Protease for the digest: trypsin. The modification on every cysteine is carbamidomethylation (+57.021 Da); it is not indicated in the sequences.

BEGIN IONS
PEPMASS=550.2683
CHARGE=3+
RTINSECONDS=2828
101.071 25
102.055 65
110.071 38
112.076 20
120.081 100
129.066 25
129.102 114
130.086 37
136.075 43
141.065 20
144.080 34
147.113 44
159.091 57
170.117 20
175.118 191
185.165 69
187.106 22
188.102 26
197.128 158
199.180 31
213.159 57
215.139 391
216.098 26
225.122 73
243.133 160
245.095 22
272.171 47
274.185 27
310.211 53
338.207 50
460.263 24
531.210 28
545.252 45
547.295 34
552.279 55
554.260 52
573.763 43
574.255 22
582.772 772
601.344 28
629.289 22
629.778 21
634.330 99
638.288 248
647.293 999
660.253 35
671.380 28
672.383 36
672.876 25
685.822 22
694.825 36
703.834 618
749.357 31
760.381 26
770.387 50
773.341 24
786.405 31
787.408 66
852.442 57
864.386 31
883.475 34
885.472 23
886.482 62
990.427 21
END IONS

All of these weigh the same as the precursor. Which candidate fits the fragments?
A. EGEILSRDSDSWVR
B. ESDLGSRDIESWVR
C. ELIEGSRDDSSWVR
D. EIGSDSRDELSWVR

The answer is C. Matched b and y fragment ions: 8 for A, 5 for B, 13 for C and 7 for D.

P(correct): 99%
Ion assignments: 102.055 = a1, 159.091 = imm(W), 175.118 = y1, 215.139 = a2, 225.122 = b2-H2O, 243.133 = b2, 274.185 = y2, 338.207 = b3-H2O, 460.263 = y3, 545.252 = y9-H2O 2+, 547.295 = y4, 554.260 = y9 2+, 573.763 = y10-H2O 2+, 574.255 = y10-NH3 2+, 582.772 = y10 2+, 634.330 = y5, 638.288 = y11-H2O 2+, 647.293 = y11 2+, 694.825 = y12-H2O 2+, 703.834 = y12 2+, 749.357 = y6, 760.381 = y13 2+, 864.386 = y7